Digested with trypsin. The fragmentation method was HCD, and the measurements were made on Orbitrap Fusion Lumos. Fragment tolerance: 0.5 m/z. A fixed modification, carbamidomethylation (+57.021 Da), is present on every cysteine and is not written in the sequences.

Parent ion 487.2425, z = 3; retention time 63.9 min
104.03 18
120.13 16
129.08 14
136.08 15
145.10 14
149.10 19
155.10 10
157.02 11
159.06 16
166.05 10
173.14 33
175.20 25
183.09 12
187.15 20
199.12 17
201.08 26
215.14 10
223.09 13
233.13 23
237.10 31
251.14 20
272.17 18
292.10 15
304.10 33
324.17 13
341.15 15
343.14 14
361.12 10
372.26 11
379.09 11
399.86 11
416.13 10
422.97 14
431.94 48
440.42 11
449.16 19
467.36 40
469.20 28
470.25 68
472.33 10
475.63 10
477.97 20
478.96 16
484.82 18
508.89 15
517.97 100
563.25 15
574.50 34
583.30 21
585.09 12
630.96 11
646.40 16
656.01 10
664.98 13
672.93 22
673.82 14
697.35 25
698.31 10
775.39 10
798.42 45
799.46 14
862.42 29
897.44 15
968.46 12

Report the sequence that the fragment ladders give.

Precursor (3+) at m/z 487.2425: neutral mass 1458.706 Da.

The y ions, taken from the C-terminus, build up from water plus a proton (19.018):
y1 175.20: +156.18 = R
y(n) 470.25: +295.05 = a stretch of undetermined residues
y(n) 583.30: +113.05 = L/I
y(n) 697.35: +114.05 = N
y(n) 798.42: +101.07 = T
y(n) 897.44: +99.02 = V
y(n) 968.46: +71.02 = A
Last y -> MH+ (whole peptide): 491.25 = a stretch of undetermined residues

With a proton (1.007) as the starting point, the b ladder from the N-terminus reads:
b2 292.10: +291.09 = perhaps C(+57.02) + M, or K/Q + Y (order unknown)
b3 379.09: +86.99 = S
b5 563.25: +184.16 = perhaps A + L/I, or P + S (order unknown)

Joining the ladders at b 379.09 and y 968.46: 113.17 = L/I

Together the steps give [291.09]SLAVTNL[295.05]R, with each open stretch written as its mass. L = Leu or Ile.

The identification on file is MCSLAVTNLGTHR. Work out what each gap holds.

Gap 291.09 -> MC[Carbamidomethyl] (291.071)
Gap 295.05 -> GTH (295.128)
The whole peptide comes to 1458.707 Da, against 1458.706 measured.

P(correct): 0.99
Assigned peaks: {"imm(M)": 104.03, "y1": 175.20, "b2": 292.10, "b3-H2O": 361.12, "b3": 379.09, "y7++": 399.86, "y8++": 449.16, "y4": 470.25, "y9++": 484.82, "b5": 563.25, "b11++": 574.50, "y5": 583.30, "y11++": 585.09, "y12++": 664.98, "y6": 697.35, "y6 isotope": 698.31, "y7": 798.42, "y7 isotope": 799.46, "y8": 897.44, "y9": 968.46}